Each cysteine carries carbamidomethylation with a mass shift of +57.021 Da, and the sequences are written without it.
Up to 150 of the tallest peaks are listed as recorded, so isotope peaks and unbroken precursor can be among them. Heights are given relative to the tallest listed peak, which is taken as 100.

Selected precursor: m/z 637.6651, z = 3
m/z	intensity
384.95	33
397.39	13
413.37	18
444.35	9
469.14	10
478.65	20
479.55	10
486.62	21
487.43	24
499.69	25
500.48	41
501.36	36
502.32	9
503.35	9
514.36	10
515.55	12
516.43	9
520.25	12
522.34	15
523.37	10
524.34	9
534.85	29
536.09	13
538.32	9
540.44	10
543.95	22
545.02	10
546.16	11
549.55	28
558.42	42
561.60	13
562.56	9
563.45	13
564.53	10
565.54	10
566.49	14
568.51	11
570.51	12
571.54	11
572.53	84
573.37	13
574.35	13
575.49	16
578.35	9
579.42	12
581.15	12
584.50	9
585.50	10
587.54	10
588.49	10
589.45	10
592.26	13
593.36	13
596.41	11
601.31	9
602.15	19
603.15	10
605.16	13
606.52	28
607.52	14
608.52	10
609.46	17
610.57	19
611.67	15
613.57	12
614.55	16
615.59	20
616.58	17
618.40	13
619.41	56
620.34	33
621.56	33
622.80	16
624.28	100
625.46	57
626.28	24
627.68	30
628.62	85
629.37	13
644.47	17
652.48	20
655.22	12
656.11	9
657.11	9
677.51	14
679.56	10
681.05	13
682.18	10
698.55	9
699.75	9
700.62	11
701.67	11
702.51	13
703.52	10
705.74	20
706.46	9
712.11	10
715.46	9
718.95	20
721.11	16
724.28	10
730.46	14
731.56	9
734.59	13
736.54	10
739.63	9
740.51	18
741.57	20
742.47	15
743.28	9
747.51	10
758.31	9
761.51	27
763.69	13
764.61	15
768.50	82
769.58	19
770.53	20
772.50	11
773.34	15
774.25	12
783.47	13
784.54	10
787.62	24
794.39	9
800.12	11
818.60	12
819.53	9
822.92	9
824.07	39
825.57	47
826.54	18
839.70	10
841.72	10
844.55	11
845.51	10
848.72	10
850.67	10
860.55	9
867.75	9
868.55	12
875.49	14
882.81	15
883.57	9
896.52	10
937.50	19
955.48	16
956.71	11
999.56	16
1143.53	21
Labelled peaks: 444.35 (y4), 501.36 (y5), 558.42 (y6), 768.50 (y8), 384.95 (y8^2), 825.57 (y9), 413.37 (y9^2), 522.34 (y11^2), 644.47 (y13^2), 624.28 (b5), 868.55 (b7), 955.48 (b8), 543.95 (b9^2), 1143.53 (b10), 572.53 (b10^2), 677.51 (b12^2), 734.59 (b14^2), 502.32 (y5 M+1), 769.58 (y8 M+1), 826.54 (y9 M+1)
Proposed sequence: TM(+15.99)YVIPFSMGPIGGPLSK (99%)
Matched intensity: 24%
Cleavages seen: 8 of 17
Residues the ladder does not order: T1-I5, P6-F7, P11-I12, P15-K18

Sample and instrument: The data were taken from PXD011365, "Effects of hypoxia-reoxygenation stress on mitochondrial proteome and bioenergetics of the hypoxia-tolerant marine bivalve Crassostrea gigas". Taxonomy: Magallana gigas. The sample: material: gill mitochondria; extract: phosphoprotein-enriched mitochondrial proteins. Peptides were generated by digestion with trypsin. Fragment tolerance: 0.5 m/z.